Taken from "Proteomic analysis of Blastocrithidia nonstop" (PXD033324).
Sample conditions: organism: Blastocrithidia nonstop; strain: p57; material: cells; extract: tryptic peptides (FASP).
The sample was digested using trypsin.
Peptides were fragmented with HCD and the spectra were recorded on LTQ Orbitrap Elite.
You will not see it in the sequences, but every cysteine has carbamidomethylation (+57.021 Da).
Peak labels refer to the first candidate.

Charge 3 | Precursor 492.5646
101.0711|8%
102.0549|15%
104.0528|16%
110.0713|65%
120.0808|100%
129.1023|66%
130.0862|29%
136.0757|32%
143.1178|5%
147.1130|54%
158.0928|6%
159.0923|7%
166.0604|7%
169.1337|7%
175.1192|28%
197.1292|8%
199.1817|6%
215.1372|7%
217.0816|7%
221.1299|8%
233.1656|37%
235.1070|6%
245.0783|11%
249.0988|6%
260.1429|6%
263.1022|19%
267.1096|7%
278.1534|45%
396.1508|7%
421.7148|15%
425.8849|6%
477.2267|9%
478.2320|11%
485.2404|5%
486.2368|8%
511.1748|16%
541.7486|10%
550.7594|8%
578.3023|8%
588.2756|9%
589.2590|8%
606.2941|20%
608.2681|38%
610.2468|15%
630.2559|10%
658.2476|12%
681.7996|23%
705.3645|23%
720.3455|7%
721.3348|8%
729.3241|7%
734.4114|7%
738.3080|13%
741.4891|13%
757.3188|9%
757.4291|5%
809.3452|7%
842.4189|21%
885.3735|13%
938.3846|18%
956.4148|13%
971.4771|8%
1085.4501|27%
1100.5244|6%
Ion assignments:
147.1130 y1
278.1534 y2
478.2320 y4
606.2941 y5
705.3645 y6
842.4189 y7
421.7148 y7²⁺
971.4771 y8
486.2368 y8²⁺
1100.5244 y9
550.7594 y9²⁺
608.2681 y10²⁺
681.7996 y11²⁺
129.1023 y1-H2O
130.0862 y1-NH3
260.1429 y2-H2O
588.2756 y5-H2O
589.2590 y5-NH3
477.2267 y8-H2O²⁺
541.7486 y9-H2O²⁺
233.1656 a2
217.0816 DE-CO internal
235.1070 FD-CO internal
245.0783 DE internal
249.0988 EH-H2O internal
263.1022 FD internal
267.1096 EH internal
396.1508 EEH internal
101.0711 Q immonium
102.0549 E immonium
104.0528 M immonium
110.0713 H immonium
120.0808 F immonium
Peptide matches: {"IFDEEHVQAEMK": "almost certain, 99%"}
Formula: C64H98N16O22S | Mass error: -2.9 ppm | Intensity explained: 68% | Bonds covered: 10 of 11 | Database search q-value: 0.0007 | Neutral mass: 1474.672 Da | Residues whose order the peaks leave open: A9-E10